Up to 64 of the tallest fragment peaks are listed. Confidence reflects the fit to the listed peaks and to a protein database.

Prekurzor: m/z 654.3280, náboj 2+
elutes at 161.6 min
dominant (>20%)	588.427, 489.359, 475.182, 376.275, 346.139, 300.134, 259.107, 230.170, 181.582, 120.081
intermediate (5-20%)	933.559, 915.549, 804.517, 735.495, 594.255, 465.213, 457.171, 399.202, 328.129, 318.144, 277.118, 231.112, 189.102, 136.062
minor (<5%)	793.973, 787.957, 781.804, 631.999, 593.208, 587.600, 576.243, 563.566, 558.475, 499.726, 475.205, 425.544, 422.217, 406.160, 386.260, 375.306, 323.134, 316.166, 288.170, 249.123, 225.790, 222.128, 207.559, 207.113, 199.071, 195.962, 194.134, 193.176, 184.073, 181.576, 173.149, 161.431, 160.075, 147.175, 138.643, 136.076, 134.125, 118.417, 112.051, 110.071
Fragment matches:
489.359 → y2
376.275 → y1
120.081 → immonium F
588.427 → y3
230.170 → tag ion
259.107 → b2-H2O
475.182 → b4-H3PO4
277.118 → b2
804.517 → y5-H3PO4
735.495 → y4
933.559 → y6-H3PO4
249.123 → a2
406.160 → b3
Peptide call: [Acetyl]-SFES[Phospho]FVLK[TMT6plex] - almost certain
Modified residues: acetylation on the N-terminus, phosphorylation on S4 and a TMT 6/10/11-plex tag on K8
Calculated monoisotopic mass: 1306.6413 Da
Error: +0.1 ppm
Share of listed intensity explained: 57%
Bond coverage: 6 of 7
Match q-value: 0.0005
Protein match: Magnesium transporter (PF3D7_1304200.1, A0A143ZWJ6)
Location: 2-9
Measured neutral mass: 1306.641 Da
Residues the ladder does not order: S1-F2

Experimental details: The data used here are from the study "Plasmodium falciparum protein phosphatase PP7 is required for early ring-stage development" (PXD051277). Sample: Plasmodium falciparum 3D7. Sample conditions: strain: 3D7 DiCre PP7-HA:loxP; material: schizonts (saponin-lysed parasite pellet); medium: RPMI 1640 with Albumax II in human erythrocytes; extract: SMOAC phosphopeptide enrichment, basic reversed-phase fractionation; tmt channels: vehicle (DMSO) vs rapamycin-induced PP7 disruption, 5 each; fraction: fraction 4. Cleavage enzyme: trypsin. The mass spectrometer used was Orbitrap Eclipse, with HCD as the fragmentation method.